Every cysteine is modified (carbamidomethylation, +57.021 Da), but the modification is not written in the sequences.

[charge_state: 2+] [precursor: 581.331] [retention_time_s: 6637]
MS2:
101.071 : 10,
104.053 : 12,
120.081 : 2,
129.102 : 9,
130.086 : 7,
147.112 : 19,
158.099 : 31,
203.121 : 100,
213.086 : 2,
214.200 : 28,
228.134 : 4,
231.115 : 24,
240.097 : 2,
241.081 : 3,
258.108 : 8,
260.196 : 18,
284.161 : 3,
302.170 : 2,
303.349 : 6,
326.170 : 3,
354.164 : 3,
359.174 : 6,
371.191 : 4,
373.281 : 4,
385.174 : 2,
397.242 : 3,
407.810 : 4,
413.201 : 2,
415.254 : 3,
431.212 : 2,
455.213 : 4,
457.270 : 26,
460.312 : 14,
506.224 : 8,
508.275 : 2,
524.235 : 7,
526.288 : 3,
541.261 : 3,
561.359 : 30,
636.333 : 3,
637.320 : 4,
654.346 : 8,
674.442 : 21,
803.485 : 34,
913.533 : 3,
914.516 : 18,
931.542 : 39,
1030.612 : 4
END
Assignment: MVQEITSIIK
Probability correct: 99%
Formula: C51H92N12O16S
Monoisotopic mass: 1160.6475 Da
Bond coverage: 9 of 9
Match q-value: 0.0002
From protein: ATP synthase subunit alpha (atpA, B9L7Y5)
Position in protein: 1-10
Residues the ladder does not order: none
Peak labels: imm(Q) 101.071; imm(M) 104.053; y1-H2O 129.102; y1-NH3 130.086; y1 147.112; a2 203.121; int. VQ 228.134; b2 231.115; int. QE-H2O 240.097; int. QE 258.108; y2 260.196; int. ITS-H2O 284.161; int. ITS 302.170; b3 359.174; int. QEI 371.191; y3 373.281; int. ITSI 415.254; int. EITS 431.212; y8-H2O 2+ 457.270; y4 460.312; y5 561.359; y6 674.442; y7 803.485; y8-H2O 913.533; y8-NH3 914.516; y8 931.542; y9 1030.612

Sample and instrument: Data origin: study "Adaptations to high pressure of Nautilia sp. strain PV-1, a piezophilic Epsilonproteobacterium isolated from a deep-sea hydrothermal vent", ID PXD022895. The specimen is from Nautilia sp. PV-1. Sample conditions: strain: PV-1; material: cells; genome: NZ_CP026530. Peptides were generated by digestion with trypsin. Spectra from Q Exactive HF.